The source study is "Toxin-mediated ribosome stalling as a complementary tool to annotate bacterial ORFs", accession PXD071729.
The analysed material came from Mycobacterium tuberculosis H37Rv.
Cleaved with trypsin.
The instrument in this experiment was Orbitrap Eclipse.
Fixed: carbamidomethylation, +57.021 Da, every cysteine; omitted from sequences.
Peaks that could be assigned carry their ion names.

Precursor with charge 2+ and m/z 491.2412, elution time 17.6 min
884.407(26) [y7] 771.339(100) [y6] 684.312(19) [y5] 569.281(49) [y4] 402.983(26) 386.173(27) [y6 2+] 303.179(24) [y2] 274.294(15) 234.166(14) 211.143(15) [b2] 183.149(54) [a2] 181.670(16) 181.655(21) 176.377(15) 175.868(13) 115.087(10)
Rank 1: PLSDHEQR (very strong)
Chemical formula: C40H64N14O15 | Calculated mass: 980.4676 Da | Mass error: +0.3 ppm | Intensity explained: 71% | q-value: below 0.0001 | Protein: Probable conserved transmembrane protein (Rv2169c, O53503) | Protein positions: 2-9 | Species: Mycobacterium tuberculosis